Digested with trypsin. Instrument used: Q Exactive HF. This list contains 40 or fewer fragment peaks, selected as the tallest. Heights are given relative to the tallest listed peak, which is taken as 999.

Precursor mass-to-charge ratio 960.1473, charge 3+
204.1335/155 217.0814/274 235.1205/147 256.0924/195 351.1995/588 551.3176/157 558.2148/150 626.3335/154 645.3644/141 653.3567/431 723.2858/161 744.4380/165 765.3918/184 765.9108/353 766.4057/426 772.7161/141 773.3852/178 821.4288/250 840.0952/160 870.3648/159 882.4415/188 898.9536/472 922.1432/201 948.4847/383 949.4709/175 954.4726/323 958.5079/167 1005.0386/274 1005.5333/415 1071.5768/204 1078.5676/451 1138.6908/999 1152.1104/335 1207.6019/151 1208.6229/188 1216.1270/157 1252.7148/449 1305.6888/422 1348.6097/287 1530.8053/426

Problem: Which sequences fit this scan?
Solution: DTGSSQFFIVHEPQPHLNGVHTVFGK 0.99

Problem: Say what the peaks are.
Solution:
mz,ion
204.1335,y2
217.0814,b2
256.0924,b3-H2O
351.1995,y3
551.3176,y5
558.2148,b6-H2O
653.3567,y12^2
723.2858,b7
765.9108,y14^2
766.4057,y14^2 isotope
821.4288,y15-H2O^2
870.3648,b8
898.9536,y16^2
948.4847,y17^2
954.4726,precursor-NH3^3
958.5079,y9
1005.0386,y18^2
1005.5333,y18^2 isotope
1071.5768,y10
1078.5676,y19^2
1152.1104,y20^2
1207.6019,y21-NH3^2
1216.1270,y21^2
1305.6888,y12
1348.6097,b12
1530.8053,y14

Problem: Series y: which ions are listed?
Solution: y2, y3, y5, y9, y10, y12, y14, y16, y17, y18, y19, y20 and y21.

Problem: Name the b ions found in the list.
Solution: b2, b7, b8 and b12.

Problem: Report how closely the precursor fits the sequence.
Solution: Against the calculated m/z of 960.1472, the error is +0.1 ppm.